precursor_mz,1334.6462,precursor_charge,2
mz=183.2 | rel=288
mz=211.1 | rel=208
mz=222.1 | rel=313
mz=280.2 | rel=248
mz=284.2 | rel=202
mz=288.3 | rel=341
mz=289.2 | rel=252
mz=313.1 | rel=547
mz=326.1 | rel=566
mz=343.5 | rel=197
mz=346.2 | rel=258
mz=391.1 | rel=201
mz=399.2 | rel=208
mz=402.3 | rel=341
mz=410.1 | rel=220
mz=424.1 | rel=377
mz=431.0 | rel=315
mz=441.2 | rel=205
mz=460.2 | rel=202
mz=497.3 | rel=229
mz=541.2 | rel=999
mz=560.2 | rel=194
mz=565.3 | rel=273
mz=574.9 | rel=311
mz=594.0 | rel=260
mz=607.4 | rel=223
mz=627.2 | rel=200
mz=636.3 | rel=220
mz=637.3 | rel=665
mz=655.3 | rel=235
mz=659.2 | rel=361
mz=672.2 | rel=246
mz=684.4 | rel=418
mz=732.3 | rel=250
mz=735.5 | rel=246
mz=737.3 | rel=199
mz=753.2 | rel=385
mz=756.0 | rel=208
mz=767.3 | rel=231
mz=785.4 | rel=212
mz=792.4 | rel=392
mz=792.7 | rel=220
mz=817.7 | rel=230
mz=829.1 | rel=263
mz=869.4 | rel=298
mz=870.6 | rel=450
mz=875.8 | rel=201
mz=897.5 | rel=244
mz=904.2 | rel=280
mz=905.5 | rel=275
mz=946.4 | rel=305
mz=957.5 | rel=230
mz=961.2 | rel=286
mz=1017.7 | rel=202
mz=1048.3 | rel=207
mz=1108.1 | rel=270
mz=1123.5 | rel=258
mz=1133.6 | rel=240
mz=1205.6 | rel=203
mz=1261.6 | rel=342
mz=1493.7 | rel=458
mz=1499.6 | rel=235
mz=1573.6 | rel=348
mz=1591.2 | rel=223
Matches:
- TQTDFPIDWAMTQNNLGVAYINR 99%
Calculated mass: 2667.2751 Da | Backbone bonds with an ion: 10 of 22 | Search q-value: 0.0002 | Taxon: Trichodesmium erythraeum | Observed mass: 2667.278 Da
Fragment ions: 313.1 b_3-H2O | 1493.7 y_13 | 792.4 y_7 | 1261.6 y_11 | 402.3 y_3 | 905.5 y_8 | 565.3 y_4 | 289.2 y_2 | 735.5 y_6 | 672.2 b_6-H2O | 1133.6 y_10 | 636.3 y_5 | 785.4 b_7-H2O

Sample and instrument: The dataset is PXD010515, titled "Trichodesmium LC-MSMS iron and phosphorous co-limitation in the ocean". This sample is of Trichodesmium erythraeum IMS101 origin. Sample details: strain: IMS101. The peptides result from digestion with trypsin. For these measurements the instrument was Orbitrap Fusion. Fragment m/z values are accurate only to about 0.5.